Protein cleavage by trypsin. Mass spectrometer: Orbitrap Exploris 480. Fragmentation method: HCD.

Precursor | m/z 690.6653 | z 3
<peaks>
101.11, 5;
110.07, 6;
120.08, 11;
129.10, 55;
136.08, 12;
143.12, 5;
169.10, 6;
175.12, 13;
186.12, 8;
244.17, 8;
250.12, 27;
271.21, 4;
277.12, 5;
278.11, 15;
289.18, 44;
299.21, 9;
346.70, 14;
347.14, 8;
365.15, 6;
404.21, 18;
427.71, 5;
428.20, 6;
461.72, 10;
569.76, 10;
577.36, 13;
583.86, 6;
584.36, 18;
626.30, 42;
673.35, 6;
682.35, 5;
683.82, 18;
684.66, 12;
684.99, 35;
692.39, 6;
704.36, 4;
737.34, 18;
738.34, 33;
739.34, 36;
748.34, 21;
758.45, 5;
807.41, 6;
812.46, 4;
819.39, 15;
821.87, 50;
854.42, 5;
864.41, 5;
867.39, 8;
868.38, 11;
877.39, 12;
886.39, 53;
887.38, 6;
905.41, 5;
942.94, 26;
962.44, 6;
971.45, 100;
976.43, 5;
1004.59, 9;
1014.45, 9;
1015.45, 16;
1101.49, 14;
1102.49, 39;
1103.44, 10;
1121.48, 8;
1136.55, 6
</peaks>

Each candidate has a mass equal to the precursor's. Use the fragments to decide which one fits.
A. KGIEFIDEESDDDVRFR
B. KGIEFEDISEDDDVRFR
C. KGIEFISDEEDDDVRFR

KGIEFEDISEDDDVRFR, listed as B. In terms of matched b and y ions, the counts are 16 for A, 20 for B and 15 for C.

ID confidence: confident, 99%
Peak labels: 101.11 = a1, 120.08 = imm. F, 169.10 = b2-NH3, 175.12 = y1, 186.12 = b2, 271.21 = a3, 277.12 = int(EF), 289.18 = y4 2+, 299.21 = b3, 346.70 = y5 2+, 404.21 = y6 2+, 461.72 = y7 2+, 569.76 = y9 2+, 577.36 = y4, 626.30 = y10 2+, 683.82 = y11 2+, 684.66 = p-H2O 3+, 684.99 = p-NH3 3+, 692.39 = y5, 704.36 = b6, 748.34 = y12 2+, 807.41 = y6, 819.39 = b7, 821.87 = y13 2+, 877.39 = y14-H2O 2+, 886.39 = y14 2+, 905.41 = y7-NH3, 942.94 = y15 2+, 962.44 = y16-H2O 2+, 971.45 = y16 2+, 1121.48 = y9-NH3